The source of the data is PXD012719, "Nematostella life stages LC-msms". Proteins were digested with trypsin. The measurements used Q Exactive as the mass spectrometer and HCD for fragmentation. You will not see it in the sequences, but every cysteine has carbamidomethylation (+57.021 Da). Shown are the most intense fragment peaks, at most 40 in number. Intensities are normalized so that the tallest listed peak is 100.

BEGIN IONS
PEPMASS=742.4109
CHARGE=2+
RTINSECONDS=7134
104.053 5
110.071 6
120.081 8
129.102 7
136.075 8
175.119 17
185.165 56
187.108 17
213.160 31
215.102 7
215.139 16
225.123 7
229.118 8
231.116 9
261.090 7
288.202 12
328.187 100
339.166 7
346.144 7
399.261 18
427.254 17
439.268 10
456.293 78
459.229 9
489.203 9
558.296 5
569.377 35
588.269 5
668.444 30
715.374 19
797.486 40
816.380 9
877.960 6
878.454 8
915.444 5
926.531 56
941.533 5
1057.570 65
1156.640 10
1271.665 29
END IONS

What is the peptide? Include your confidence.
VLDVMEEVIPIAR
Match probability: 0.99

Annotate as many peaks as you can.
104.053: immonium M
175.119: y1
185.165: a2
187.108: internal-DV-CO
213.160: b2
215.102: internal-DV
229.118: internal-LD
231.116: internal-VM
261.090: internal-ME
328.187: b3
346.144: internal-DVM
399.261: a4
427.254: b4
439.268: y4-NH3
456.293: y4
459.229: internal-LDVM
489.203: internal-VMEE
558.296: b5
569.377: y5
668.444: y6
797.486: y7
816.380: b7
915.444: b8
926.531: y8
1057.570: y9
1156.640: y10
1271.665: y11

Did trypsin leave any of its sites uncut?
Zero.